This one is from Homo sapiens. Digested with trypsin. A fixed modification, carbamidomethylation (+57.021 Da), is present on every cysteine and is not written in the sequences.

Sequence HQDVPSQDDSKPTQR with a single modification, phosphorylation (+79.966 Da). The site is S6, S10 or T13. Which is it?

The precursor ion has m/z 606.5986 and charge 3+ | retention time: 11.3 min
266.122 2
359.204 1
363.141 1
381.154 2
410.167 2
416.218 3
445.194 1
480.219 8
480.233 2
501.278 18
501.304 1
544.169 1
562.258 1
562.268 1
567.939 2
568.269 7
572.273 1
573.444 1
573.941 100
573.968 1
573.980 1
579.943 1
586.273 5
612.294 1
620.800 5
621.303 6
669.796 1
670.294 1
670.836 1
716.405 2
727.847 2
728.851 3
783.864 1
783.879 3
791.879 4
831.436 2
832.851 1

Evidence: y7²⁺ at 416.218, y6 at 716.405 and y7 at 831.436. Fits S6. Does not fit S10. On the basis of y7²⁺ at 416.218, y4 at 501.278 and y6 at 716.405, the site that fits is S6, not T13. Site: S6. Peptide: HQDVPS[+79.9663]QDDSKPTQR.

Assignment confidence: very high, 99%
Annotation: 266.122 -> b2; 363.141 -> b3-H2O; 381.154 -> b3; 416.218 -> y7²⁺; 445.194 -> b8-H3PO4²⁺; 480.219 -> b4; 501.278 -> y4; 572.273 -> y10-H3PO4²⁺; 573.941 -> precursor-H3PO4³⁺; 620.800 -> y11-H3PO4²⁺; 621.303 -> y11-H3PO4²⁺ iso1; 669.796 -> y11²⁺; 670.294 -> y11²⁺ iso1; 716.405 -> y6; 727.847 -> y13-H3PO4²⁺; 791.879 -> y14-H3PO4²⁺; 831.436 -> y7